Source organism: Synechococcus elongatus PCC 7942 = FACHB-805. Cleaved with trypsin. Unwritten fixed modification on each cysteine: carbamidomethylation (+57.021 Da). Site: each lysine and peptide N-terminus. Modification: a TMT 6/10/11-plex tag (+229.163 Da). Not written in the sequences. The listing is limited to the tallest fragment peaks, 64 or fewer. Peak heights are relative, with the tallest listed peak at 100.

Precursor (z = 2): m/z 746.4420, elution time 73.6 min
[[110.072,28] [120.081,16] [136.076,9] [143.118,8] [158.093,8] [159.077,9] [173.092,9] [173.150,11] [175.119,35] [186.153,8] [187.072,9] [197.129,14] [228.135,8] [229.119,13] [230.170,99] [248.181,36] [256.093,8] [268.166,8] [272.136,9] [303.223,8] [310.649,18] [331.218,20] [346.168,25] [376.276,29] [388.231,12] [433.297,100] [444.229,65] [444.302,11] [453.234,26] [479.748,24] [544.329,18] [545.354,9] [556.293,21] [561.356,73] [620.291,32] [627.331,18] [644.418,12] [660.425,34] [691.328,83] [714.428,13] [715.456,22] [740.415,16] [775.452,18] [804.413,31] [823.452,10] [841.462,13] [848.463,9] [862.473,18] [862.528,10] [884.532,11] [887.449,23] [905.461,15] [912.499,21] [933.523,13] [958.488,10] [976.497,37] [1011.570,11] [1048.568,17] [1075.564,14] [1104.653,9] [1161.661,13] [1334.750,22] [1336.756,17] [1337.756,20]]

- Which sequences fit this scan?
  TLTVAFLEVNR, probability 0.99

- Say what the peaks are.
  120.081  imm(F)
158.093  y1-NH3
175.119  y1
230.170  whole tag
272.136  y2-NH3
303.223  a1
331.218  b1
388.231  y3
444.302  b2
545.354  b3
644.418  b4
715.456  b5
848.463  y7
862.528  b6
1104.653  b8
1161.661  y10